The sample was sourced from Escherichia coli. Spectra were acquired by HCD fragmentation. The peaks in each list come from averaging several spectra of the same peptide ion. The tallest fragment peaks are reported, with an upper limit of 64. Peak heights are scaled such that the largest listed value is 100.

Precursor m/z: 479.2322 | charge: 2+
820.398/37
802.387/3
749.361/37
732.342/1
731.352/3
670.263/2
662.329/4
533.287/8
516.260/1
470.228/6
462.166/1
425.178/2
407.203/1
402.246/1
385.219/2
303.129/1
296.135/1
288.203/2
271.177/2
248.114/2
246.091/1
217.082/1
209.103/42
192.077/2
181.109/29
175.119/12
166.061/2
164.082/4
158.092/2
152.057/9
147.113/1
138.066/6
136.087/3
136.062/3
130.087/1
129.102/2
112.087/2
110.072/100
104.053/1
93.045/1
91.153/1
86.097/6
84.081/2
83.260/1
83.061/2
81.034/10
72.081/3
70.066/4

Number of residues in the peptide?
Peptide length = 8 residues.

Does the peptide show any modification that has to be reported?
Nope.

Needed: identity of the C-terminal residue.
It is arginine (R).

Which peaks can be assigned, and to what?
86.097 imm(L/I), 104.053 imm(M), 110.072 imm(H), 112.087 imm(R-17), 158.092 y1-17, 175.119 y1, 181.109 a2, 209.103 b2, 217.082 internal SE, 246.091 internal MN, 271.177 y2-17, 288.203 y2, 296.135 b3, 385.219 y3-17, 402.246 y3, 425.178 b4, 462.166 internal SEMN, 470.228 precursor-18^2, 516.260 y4-17, 533.287 y4, 662.329 y5, 670.263 b6, 731.352 y6-18, 749.361 y6, 802.387 y7-18, 820.398 y7

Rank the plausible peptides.
HASEMNLR
Posterior probability: 99%

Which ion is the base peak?
What appears at m/z 110.072 is imm(H), namely the immonium ion of histidine.